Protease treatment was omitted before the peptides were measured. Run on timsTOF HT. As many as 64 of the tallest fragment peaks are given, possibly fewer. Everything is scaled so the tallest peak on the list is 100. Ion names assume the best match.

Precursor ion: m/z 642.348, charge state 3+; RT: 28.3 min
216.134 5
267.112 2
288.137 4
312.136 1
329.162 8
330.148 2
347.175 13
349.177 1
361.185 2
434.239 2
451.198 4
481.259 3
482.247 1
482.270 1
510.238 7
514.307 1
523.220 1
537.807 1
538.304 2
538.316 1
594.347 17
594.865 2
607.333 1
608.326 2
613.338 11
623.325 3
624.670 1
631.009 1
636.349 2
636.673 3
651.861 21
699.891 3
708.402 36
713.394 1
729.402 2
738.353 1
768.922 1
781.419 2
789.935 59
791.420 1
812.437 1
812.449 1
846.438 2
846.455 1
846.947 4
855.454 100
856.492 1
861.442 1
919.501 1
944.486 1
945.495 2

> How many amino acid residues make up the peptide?
16 residues.

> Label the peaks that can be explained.
m/z 216.134: b2
m/z 329.162: b3-H2O
m/z 330.148: b3-NH3
m/z 347.175: b3
m/z 481.259: y8(2+)
m/z 482.247: a4
m/z 510.238: b4
m/z 514.307: y4-NH3
m/z 523.220: MYLD internal
m/z 537.807: y9(2+)
m/z 594.347: y10(2+)
m/z 613.338: y15(3+)
m/z 623.325: b5
m/z 636.349: prec-H2O(3+)
m/z 636.673: prec-NH3(3+)
m/z 651.861: y11(2+)
m/z 699.891: y12-NH3(2+)
m/z 708.402: y12(2+)
m/z 729.402: y6-NH3
m/z 738.353: b6
m/z 781.419: y13-NH3(2+)
m/z 789.935: y13(2+)
m/z 846.455: y14-H2O(2+)
m/z 846.947: y14-NH3(2+)
m/z 855.454: y14(2+)
m/z 919.501: y15(2+)
m/z 944.486: y8-NH3

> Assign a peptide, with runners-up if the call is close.
1) SKMYLDLLSQSQRRLS 99%